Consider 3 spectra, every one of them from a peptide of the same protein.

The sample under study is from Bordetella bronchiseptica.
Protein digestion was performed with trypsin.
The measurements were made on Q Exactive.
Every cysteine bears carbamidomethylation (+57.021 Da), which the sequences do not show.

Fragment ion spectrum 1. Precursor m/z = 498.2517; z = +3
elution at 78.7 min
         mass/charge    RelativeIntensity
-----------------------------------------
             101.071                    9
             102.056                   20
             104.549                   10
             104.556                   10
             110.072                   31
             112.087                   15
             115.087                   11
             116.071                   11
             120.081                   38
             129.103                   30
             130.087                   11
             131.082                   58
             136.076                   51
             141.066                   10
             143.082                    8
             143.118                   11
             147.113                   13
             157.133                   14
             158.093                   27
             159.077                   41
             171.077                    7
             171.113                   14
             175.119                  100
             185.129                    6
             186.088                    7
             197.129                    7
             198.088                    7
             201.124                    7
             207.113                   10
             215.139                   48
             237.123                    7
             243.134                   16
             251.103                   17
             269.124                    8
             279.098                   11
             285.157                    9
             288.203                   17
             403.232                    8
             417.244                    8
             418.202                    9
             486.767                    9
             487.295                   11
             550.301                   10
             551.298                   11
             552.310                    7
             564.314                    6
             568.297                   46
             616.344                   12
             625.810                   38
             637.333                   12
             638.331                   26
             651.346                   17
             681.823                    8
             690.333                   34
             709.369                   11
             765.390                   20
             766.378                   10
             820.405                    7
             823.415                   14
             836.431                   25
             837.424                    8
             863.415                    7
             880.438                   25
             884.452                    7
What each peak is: 175.119 (y1) | 288.203 (y2) | 487.295 (y4) | 616.344 (y5) | 486.767 (y8^2) | 568.297 (y9^2) | 625.810 (y10^2) | 690.333 (y11^2) | 243.134 (b2) | 158.093 (y1-NH3) | 884.452 (y7-NH3) | 681.823 (y11-NH3^2) | 215.139 (a2) | 101.071 (imm(Q)) | 102.056 (imm(E)) | 112.087 (imm(R-NH3)) | 136.076 (imm(Y))
Peptide candidates: {"LEDYAEREQALR": "99%"}
Another precursor seems to contribute: LGNASFVER, charge 2, m/z 496.76; its peaks: 171.113 (b2) | 285.157 (b3) | 403.232 (y3) | 550.301 (y4) | 637.333 (y5)

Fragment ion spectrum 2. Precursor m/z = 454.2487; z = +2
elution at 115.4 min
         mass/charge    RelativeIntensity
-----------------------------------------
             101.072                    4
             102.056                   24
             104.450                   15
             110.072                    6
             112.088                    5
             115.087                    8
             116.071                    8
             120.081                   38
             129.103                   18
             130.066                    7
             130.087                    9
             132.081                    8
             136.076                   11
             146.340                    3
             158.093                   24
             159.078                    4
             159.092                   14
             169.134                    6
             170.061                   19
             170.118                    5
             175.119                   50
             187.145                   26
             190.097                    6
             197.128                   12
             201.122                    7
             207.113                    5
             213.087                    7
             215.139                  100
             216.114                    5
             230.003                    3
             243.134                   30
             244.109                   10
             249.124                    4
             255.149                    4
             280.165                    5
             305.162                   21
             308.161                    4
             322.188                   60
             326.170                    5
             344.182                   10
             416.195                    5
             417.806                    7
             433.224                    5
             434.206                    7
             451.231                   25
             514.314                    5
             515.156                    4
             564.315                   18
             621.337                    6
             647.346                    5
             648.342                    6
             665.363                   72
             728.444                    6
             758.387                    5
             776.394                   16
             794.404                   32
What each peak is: 175.119 (y1) | 322.188 (y2) | 451.231 (y3) | 564.315 (y4) | 665.363 (y5) | 794.404 (y6) | 243.134 (b2) | 344.182 (b3) | 158.093 (y1-NH3) | 305.162 (y2-NH3) | 433.224 (y3-H2O) | 434.206 (y3-NH3) | 647.346 (y5-H2O) | 648.342 (y5-NH3) | 776.394 (y6-H2O) | 326.170 (b3-H2O) | 215.139 (a2) | 102.056 (imm(E)) | 112.088 (imm(R-NH3)) | 120.081 (imm(F))
Peptide candidates: {"LETLEFR": "99%"}

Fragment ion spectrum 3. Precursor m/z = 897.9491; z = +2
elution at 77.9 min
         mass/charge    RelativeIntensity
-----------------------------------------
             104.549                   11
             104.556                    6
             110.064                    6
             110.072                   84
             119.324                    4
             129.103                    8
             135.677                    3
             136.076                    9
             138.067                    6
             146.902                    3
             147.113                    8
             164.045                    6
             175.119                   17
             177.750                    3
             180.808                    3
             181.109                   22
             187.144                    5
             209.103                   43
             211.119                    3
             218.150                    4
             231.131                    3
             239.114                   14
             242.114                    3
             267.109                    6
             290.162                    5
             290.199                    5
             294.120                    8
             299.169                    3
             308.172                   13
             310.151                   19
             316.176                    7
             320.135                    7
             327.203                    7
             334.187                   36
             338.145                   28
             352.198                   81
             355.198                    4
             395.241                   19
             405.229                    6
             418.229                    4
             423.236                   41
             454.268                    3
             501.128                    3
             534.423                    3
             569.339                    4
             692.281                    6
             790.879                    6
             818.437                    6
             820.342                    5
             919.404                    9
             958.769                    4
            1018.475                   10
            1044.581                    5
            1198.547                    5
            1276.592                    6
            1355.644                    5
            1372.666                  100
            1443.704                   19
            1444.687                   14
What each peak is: 175.119 (y1) | 692.281 (y5) | 820.342 (y6) | 919.404 (y7) | 1018.475 (y8) | 1372.666 (y12) | 1443.704 (y13) | 790.879 (y14^2) | 352.198 (b3) | 423.236 (b4) | 1355.644 (y12-NH3) | 334.187 (b3-H2O) | 405.229 (b4-H2O) | 187.144 (a2) | 395.241 (a4) | 181.109 (internal-HA-CO) | 209.103 (internal-HA) | 211.119 (internal-TH-CO) | 239.114 (internal-TH) | 242.114 (internal-PSG) | 310.151 (internal-THA) | 327.203 (internal-VVQ) | 355.198 (internal-PSGI) | 454.268 (internal-PSGIV) | 110.072 (imm(H))
Peptide candidates: {"ITHAPSGIVVQCQNDR": "99%"}

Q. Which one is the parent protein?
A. Peptide chain release factor 2 (prfB, Q7WK44).

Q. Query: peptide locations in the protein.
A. LEDYAEREQALR (13-24), LETLEFR (112-118), ITHAPSGIVVQCQNDR (265-280).

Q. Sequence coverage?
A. 35 of the 367 residues, or 10%.